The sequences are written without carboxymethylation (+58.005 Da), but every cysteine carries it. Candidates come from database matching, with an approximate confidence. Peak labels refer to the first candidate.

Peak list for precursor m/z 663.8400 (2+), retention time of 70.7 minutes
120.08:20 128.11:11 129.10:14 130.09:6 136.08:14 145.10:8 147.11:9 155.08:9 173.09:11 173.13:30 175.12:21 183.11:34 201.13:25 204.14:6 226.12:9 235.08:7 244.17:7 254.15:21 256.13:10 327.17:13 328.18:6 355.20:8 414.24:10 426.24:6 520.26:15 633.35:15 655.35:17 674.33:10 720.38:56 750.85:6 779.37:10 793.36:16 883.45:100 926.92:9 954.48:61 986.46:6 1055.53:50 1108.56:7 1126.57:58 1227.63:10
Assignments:
  175.12 y1 +R
  520.26 y4 +CAL
  633.35 y5 +L
  720.38 y6 +S
  883.45 y7 +Y
  954.48 y8 +A
  1055.53 y9 +T
  1126.57 y10 +A
  1227.63 y11 +T
  201.13 b2 +VT
  1108.56 y10-H2O
  183.11 b2-H2O
  254.15 b3-H2O
  355.20 b4-H2O
  426.24 b5-H2O
  173.13 a2
  244.17 a3
  145.10 internal TA-CO
  155.08 internal TA-H2O
  173.09 internal TA
  136.08 immonium Y
Potential peptides:
1) VTATAYSLCALR, 99%
Formula: C57H95N15O19S; Share of listed intensity explained: 74%; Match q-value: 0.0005; Precursor neutral mass: 1325.665 Da

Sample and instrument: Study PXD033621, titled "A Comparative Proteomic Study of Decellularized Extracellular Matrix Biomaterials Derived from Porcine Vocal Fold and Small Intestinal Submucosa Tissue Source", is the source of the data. Derived from Sus scrofa. The protease used was trypsin. Acquired on Orbitrap Fusion.